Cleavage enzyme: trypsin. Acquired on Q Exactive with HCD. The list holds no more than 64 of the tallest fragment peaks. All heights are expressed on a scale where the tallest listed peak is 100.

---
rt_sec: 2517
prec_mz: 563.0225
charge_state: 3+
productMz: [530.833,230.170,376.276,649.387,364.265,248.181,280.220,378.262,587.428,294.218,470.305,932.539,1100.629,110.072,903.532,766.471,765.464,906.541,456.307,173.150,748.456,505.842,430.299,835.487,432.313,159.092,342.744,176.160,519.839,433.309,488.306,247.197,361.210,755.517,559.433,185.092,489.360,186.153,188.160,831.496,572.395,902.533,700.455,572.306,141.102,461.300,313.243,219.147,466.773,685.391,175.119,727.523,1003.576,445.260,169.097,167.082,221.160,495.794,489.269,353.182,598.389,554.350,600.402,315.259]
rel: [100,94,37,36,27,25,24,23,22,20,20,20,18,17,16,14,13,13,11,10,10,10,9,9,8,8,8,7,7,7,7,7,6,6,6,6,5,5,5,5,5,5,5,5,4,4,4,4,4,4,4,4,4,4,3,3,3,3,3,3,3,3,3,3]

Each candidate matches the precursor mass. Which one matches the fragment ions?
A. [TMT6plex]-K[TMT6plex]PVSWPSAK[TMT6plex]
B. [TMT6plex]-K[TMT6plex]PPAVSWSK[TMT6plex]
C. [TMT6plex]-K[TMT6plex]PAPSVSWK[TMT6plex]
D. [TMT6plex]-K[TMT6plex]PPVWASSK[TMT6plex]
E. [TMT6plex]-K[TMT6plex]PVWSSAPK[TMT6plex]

Select C ([TMT6plex]-K[TMT6plex]PAPSVSWK[TMT6plex]). b and y ions matched: 6 for A, 10 for B, 15 for C, 7 for D and 6 for E.

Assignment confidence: 0.99
Labelled peaks: 230.170 [tag ion] | 376.276 [y1] | 649.387 [y3] | 378.262 [b3 2+] | 587.428 [b1] | 294.218 [b1 2+] | 470.305 [b5 2+] | 932.539 [y6] | 1100.629 [y8] | 748.456 [y4] | 835.487 [y5] | 159.092 [imm W] | 342.744 [b2 2+] | 519.839 [b6 2+] | 755.517 [b3] | 559.433 [a1] | 461.300 [b5-H2O 2+] | 466.773 [y6 2+] | 727.523 [a3] | 1003.576 [y7] | 353.182 [PAPS internal] | 554.350 [b7-H2O 2+]